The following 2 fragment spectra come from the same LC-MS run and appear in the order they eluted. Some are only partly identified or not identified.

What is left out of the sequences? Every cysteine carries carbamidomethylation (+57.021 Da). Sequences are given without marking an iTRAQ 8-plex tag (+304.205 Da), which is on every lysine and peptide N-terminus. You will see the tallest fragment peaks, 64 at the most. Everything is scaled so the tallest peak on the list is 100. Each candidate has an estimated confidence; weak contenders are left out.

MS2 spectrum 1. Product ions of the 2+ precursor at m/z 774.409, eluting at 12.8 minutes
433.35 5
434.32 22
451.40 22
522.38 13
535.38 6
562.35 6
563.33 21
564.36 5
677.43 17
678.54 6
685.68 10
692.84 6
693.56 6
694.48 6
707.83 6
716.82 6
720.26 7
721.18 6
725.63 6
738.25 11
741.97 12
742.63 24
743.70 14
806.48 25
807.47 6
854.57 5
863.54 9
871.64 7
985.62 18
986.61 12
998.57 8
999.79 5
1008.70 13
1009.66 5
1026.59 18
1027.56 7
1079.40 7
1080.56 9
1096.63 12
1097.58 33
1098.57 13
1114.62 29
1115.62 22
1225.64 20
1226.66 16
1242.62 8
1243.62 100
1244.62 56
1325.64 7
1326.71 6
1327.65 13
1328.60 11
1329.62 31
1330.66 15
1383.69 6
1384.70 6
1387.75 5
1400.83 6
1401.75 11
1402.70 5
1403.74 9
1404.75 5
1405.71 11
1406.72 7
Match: EENEGYAK
Conf.: high, 99%
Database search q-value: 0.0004
Ions assigned: b7+ at 1097.58 | y7+ at 1114.62 | b4+ at 806.48 | y4+ at 742.63 | b1+ at 434.32 | y7+ isotope at 1115.62 | y1+ at 451.40 | b2+ at 563.33 | y6+ at 985.62 | b6+ at 1026.59 | b3+ at 677.43 | y4+ isotope at 743.70 | y2+ at 522.38 | b7+ isotope at 1098.57 | y6+ isotope at 986.61 | y7-H2O+ at 1096.63 | y3+ at 685.68 | b5+ at 863.54 | b7-NH3+ at 1080.56 | a6+ at 998.57 | y5+ at 871.64 | b6+ isotope at 1027.56 | b3+ isotope at 678.54 | b4+ isotope at 807.47 | a2+ at 535.38 | y1-H2O+ at 433.35 | b2+ isotope at 564.36 | y5-NH3+ at 854.57

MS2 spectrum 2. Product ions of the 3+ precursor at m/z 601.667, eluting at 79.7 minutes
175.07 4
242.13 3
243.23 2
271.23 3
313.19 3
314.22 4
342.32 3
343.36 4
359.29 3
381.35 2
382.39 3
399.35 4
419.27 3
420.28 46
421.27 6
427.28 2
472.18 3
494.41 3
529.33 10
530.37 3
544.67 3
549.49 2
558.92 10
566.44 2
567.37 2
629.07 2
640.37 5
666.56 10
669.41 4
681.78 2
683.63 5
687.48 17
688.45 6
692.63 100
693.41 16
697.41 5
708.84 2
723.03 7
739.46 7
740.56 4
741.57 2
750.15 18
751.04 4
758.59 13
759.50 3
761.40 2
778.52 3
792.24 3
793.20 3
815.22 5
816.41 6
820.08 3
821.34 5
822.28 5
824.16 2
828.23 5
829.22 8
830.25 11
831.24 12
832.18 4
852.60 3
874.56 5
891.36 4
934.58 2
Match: LLRELQEAQNER
Conf.: very low, 20%
Competing matches: GQNLVYHVQERR - very low, 10%; none of these - medium, 70%
The evidence is split between these peptides.
Ions assigned, assuming the first: b10++ at 750.15 | b3+ at 687.48 | b6++ or y4-NH3+ at 529.33 | y9++ at 558.92 | b3+ isotope at 688.45 | b4+ at 816.41 | y1+ at 175.07 | y8++ at 494.41

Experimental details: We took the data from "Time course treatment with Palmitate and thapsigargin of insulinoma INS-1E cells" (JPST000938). The sample is from Rattus rattus. Sample details: material: INS-1E insulinoma cells; strain: INS-1E. Peptides were generated by digestion with trypsin. The measurements used LTQ Orbitrap Velos as the mass spectrometer and CID for fragmentation. The fragment scans are low resolution (about ±0.5 m/z).